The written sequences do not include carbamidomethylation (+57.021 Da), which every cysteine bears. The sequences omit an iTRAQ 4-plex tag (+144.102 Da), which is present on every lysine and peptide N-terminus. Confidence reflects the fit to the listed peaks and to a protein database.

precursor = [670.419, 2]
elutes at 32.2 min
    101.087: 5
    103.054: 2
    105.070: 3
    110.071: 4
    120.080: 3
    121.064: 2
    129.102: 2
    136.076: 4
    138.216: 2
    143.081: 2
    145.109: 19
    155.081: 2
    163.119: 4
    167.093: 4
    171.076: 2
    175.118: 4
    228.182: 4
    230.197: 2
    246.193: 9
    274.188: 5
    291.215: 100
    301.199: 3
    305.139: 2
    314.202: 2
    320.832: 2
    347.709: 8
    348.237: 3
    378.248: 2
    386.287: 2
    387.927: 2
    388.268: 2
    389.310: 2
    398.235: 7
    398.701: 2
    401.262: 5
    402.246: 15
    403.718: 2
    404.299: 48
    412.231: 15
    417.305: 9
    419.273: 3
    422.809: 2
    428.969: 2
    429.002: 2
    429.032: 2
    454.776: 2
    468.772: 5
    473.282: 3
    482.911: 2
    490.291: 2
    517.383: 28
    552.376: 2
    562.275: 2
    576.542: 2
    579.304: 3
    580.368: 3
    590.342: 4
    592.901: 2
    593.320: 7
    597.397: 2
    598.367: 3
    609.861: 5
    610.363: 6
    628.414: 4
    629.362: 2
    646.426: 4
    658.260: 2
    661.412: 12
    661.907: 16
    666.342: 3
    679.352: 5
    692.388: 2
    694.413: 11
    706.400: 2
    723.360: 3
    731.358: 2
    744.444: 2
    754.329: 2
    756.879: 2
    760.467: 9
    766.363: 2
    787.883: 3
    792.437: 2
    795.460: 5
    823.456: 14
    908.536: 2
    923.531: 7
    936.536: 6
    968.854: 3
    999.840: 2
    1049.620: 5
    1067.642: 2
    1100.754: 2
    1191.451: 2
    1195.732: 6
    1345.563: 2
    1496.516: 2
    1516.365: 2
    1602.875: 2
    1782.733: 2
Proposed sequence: KYNELLK
Certainty: confident
Formula: C54[13C]9H106N13[15N]3O15 | Cleavages seen: 6 of 6 | From protein: Clusterin (CLU, P10909) | Organism: Homo sapiens | Precursor neutral mass: 1338.823 Da
Ion assignments:
immonium Y 136.076
whole tag 145.109
y(1)-NH3 274.188
y(1) 291.215
y(2)-H2O 386.287
a(1) 389.310
b(4)-NH3 2+ 403.718
y(2) 404.299
b(4) 2+ 412.231
b(1) 417.305
b(5) 2+ 468.772
y(3) 517.383
a(2) 552.376
b(2) 580.368
y(4)-H2O 628.414
y(4) 646.426
precursor-H2O 2+ 661.412
precursor-NH3 2+ 661.907
b(3) 694.413
y(5) 760.467
a(4) 795.460
b(4) 823.456
y(6) 923.531
b(5) 936.536
b(6) 1049.620

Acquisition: The biological material was derived from Homo sapiens. Sample details: material: brain vessel tissue; groups in itraq mix: control and three intracranial aneurysm subgroups (pooled). Digested with trypsin. Fragmentation: HCD; instrument: LTQ Orbitrap.